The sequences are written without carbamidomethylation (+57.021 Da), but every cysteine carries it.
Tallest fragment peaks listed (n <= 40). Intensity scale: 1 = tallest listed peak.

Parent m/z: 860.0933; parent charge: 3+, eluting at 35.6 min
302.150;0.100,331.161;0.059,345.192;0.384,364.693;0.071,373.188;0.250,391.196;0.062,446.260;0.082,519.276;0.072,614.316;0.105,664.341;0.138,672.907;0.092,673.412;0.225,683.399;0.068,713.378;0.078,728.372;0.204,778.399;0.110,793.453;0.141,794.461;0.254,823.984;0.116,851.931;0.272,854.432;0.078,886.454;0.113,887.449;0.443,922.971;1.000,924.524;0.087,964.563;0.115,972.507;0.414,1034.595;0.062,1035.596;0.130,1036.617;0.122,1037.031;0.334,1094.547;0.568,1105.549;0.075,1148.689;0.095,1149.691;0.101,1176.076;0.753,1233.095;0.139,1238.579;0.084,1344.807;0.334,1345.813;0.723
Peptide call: LNYDEVAAFLDRGEVSAPMEPVR
Conf.: 0.99
Calculated monoisotopic mass: 2577.2533 Da; Error: +1.8 ppm; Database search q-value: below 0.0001; Source protein: exoribonuclease II (HNV28_19430, A0A7Y4MSH0); Location: 298-320; Taxon: Myxococcus xanthus; Residues the ladder does not order: L10-D11, R12-V15, S16-A17, P18-R23
Matched peaks:
302.150;0.100 "?",331.161;0.059 "?",345.192;0.384 "?",364.693;0.071 "y6 2+",373.188;0.250 "b3-H2O",391.196;0.062 "b3",446.260;0.082 "?",519.276;0.072 "?",614.316;0.105 "?",664.341;0.138 "y12 2+",672.907;0.092 "?",673.412;0.225 "?",683.399;0.068 "?",713.378;0.078 "?",728.372;0.204 "y6",778.399;0.110 "y14 2+",793.453;0.141 "?",794.461;0.254 "?",823.984;0.116 "?",851.931;0.272 "y15 2+",854.432;0.078 "prec-NH3 3+",886.454;0.113 "y8",887.449;0.443 "y16 2+",922.971;1.000 "y17 2+",924.524;0.087 "?",964.563;0.115 "?",972.507;0.414 "y18 2+",1034.595;0.062 "?",1035.596;0.130 "?",1036.617;0.122 "?",1037.031;0.334 "y19 2+",1094.547;0.568 "y20 2+",1105.549;0.075 "?",1148.689;0.095 "?",1149.691;0.101 "?",1176.076;0.753 "y21 2+",1233.095;0.139 "y22 2+",1238.579;0.084 "?",1344.807;0.334 "?",1345.813;0.723 "?"

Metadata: The sample was obtained from Myxococcus xanthus. The sample was digested using trypsin. How were the spectra acquired? On Orbitrap Exploris 480, using HCD.